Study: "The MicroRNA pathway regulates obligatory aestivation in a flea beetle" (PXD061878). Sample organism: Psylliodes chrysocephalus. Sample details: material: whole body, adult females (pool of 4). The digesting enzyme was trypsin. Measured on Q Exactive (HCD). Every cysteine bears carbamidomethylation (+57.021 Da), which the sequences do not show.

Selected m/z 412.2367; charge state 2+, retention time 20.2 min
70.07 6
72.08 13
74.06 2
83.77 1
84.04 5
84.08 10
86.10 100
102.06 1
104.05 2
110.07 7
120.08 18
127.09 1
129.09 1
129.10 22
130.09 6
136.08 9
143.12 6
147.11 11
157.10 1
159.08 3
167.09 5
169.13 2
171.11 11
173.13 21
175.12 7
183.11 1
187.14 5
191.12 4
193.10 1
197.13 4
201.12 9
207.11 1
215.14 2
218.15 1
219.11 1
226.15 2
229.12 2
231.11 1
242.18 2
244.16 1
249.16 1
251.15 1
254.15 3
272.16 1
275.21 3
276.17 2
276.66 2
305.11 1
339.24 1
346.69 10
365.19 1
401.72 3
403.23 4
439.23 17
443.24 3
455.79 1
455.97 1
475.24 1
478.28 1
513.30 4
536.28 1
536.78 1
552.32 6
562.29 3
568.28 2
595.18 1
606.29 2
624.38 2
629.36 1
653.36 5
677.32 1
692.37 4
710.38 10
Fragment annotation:
imm T: 74.06
imm L/I: 86.10
imm Y: 136.08
a2: 143.12
int GT: 159.08
b2: 171.11
y1: 175.12
int TI-CO: 187.14
int TI-H2O: 197.13
int TI: 215.14
a3: 244.16
b3-H2O: 254.15
b3: 272.16
y2: 276.17
y4^2+: 276.66
y6-H2O^2+: 346.69
p-H2O^2+: 403.23
y3: 439.23
y4: 552.32
y5: 653.36
y6-H2O: 692.37
y6: 710.38
Candidates, best first:
1. IGTIYTR, very strong, 99%
Modified residues: none; Elemental formula: C37H62N10O11; Monoisotopic mass: 822.4600 Da; Precursor error: -1.3 ppm; Explained intensity: 52%; Bond coverage: 6 of 6; From protein: Small ribosomal subunit protein mS23 (PSYICH_LOCUS9490, A0A9P0CY73); Position in protein: 9-15; Protein's organism: Psylliodes chrysocephalus; Residues the ladder does not order: none